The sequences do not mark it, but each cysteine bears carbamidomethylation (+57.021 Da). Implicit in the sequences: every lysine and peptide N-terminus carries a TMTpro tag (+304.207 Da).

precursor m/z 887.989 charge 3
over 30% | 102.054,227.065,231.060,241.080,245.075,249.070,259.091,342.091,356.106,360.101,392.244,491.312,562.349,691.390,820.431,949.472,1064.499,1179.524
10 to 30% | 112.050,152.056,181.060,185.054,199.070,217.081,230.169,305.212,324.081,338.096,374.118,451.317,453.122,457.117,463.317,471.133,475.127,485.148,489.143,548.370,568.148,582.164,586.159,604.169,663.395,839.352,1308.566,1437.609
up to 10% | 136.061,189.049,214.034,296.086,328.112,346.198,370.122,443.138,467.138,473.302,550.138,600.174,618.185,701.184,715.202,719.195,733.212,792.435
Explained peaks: y2 = 249.07, b1 = 392.24, b2 = 491.31, b3 = 562.35, b4 = 691.39, b5 = 820.43, b6 = 949.47, b7 = 1064.50, b8 = 1179.52, b9 = 1308.57, b10 = 1437.61, y2-H2O = 231.06, y3-H2O = 360.10, y4-H2O = 475.13, y5-H2O = 604.17, y6-H2O = 719.20, b2-H2O = 473.30, a2 = 463.32, a4 = 663.40, a5 = 792.44, int(ED-CO) = 217.08, int(ED-H2O) = 227.07, int(EE-H2O) = 241.08, int(ED) = 245.08, int(EE) = 259.09, int(EED-H2O) = 356.11, int(EED) = 374.12, int(EEDD) = 489.14, Imm-E = 102.05, intact tag = 305.21
Hits: {"SVAEEEDDEEEDEDDEDEDD": "confident, 99%"}
PTMs: only the fixed ones
Molecular formula: C96[13C]7H149N21[15N]2O59
Calculated mass: 2660.9541 Da
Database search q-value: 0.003
Precursor neutral mass: 2660.945 Da
Cleavage: one end was not made by the enzyme
Order taken from the database: E11-E18

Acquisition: Recorded for this sample: fraction: 1. enzyme=trypsin. Fragmentation was done with HCD.